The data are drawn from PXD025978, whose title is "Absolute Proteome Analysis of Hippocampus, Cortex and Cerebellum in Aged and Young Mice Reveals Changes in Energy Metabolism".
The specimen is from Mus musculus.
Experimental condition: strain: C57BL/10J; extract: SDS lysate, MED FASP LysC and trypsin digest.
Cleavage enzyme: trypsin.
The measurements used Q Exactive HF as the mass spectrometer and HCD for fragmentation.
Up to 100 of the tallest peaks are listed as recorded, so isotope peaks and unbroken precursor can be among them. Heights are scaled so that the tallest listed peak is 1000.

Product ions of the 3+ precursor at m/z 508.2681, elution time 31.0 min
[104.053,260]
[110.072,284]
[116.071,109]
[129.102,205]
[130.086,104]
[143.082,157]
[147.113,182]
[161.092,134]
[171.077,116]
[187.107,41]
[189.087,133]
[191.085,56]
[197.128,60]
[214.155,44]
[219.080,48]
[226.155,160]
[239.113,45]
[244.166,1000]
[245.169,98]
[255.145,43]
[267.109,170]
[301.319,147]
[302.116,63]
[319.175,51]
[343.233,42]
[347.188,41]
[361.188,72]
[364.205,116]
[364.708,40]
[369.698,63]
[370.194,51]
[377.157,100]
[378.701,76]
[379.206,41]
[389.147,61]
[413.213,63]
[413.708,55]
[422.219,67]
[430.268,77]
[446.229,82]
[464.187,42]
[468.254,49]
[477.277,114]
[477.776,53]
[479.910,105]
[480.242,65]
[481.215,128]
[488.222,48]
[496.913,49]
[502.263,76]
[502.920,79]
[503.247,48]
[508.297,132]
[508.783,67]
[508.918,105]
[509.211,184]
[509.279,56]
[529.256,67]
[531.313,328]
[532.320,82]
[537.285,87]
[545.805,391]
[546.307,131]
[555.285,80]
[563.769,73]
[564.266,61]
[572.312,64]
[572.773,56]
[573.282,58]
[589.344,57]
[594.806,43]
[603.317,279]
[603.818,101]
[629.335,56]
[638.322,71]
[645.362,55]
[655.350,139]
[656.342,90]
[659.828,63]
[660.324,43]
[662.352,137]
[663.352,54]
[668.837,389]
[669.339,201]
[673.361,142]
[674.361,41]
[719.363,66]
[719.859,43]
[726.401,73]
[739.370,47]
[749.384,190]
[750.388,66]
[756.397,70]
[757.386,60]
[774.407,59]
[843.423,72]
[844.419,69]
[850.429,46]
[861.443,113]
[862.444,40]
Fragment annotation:
* 104.053 = immonium M
* 129.102 = y1-H2O
* 130.086 = y1-NH3
* 147.113 = y1
* 214.155 = a2
* 226.155 = y2-H2O
* 244.166 = y2
* 245.169 = y2 iso1
* 343.233 = y3
* 378.701 = b7-H2O++
* 379.206 = b7-H2O++ iso1
* 422.219 = b8-H2O++
* 430.268 = y4
* 468.254 = b4-NH3
* 502.263 = parent-H2O+++
* 531.313 = y5
* 532.320 = y5 iso1
* 555.285 = b5-NH3
* 572.312 = b5
* 645.362 = a6
* 655.350 = b6-H2O
* 656.342 = b6-NH3
* 662.352 = y6
* 663.352 = y6 iso1
* 673.361 = b6
* 674.361 = b6 iso1
* 749.384 = y7
* 750.388 = y7 iso1
* 756.397 = b7-H2O
* 757.386 = b7-NH3
* 774.407 = b7
* 843.423 = b8-H2O
* 844.419 = b8-H2O iso1
* 850.429 = y8
* 861.443 = b8
* 862.444 = b8 iso1
Putative peptide: QIRSSTTSMTSVPK
Estimated probability: 99%
Could also be: -
Mods: none | Formula: C62H111N19O23S | Theoretical neutral mass: 1521.7821 Da | Matched intensity: 42% | Bonds covered: 9 of 13 | From protein: 26S proteasome non-ATPase regulatory subunit 2 (Psmd2, Q8VDM4) | Location: 81-94 | Protein's organism: Mus musculus | Observed mass: 1521.782 Da